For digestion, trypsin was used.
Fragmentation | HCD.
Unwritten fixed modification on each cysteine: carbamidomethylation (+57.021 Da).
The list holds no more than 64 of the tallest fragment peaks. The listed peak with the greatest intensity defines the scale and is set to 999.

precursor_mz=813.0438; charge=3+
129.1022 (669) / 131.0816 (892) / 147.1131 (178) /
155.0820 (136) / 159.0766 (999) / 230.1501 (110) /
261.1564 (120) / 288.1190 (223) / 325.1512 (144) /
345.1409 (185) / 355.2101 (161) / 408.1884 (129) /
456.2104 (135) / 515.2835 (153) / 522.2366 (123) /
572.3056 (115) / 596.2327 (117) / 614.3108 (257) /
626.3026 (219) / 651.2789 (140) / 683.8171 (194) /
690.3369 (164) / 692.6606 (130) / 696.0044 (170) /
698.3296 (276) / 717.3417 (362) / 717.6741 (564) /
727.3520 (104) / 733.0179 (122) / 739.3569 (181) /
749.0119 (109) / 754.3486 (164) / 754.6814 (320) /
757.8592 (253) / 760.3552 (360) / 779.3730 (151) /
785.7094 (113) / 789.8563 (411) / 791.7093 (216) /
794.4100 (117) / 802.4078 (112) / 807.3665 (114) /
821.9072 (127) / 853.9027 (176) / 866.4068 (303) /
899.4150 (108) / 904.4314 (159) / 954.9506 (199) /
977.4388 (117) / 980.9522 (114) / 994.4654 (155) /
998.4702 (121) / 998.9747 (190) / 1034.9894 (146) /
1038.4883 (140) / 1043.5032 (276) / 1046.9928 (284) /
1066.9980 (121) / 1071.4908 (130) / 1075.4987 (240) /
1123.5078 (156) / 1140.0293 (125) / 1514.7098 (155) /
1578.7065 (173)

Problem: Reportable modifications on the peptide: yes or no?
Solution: Yes, record oxidation on M19.

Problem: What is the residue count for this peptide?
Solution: Residues: 22.

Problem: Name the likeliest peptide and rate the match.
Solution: SAEGPSTTKPDDKEQSKEM(+15.99)NNK
Match probability: 99%

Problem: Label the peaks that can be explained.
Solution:
m/z 159.0766: b2
m/z 131.0816: y2++
m/z 129.1022: y1-H2O
m/z 717.6741: y19+++ isotope
m/z 789.8563: y13++
m/z 717.3417: y19+++
m/z 760.3552: y20+++
m/z 866.4068: y7
m/z 1046.9928: y18++
m/z 1043.5032: a11
m/z 757.8592: y13-CH4SO++
m/z 1075.4987: y19++
m/z 288.1190: b3
m/z 626.3026: y10++
m/z 791.7093: p-CH4SO+++
m/z 954.9506: y16++
m/z 683.8171: y11++
m/z 998.9747: y17++ isotope
m/z 345.1409: b4
m/z 147.1131: y1
m/z 853.9027: y14++
m/z 1578.7065: y13
m/z 904.4314: y15++
m/z 1123.5078: y9
m/z 1514.7098: y13-CH4SO
m/z 994.4654: y8
m/z 515.2835: internal-PSTTK
m/z 779.3730: y6
m/z 1038.4883: y18-NH3++
m/z 651.2789: y5
m/z 155.0820: internal-GP
m/z 456.2104: internal-KPDD
m/z 1071.4908: b11
m/z 821.9072: y14-CH4SO++
m/z 1140.0293: y20++
m/z 522.2366: y4
m/z 1066.9980: y19-NH3++
m/z 998.4702: y17++
m/z 261.1564: y2
m/z 977.4388: y8-NH3
m/z 807.3665: p-NH3+++
m/z 802.4078: y7-CH4SO
m/z 230.1501: internal-TK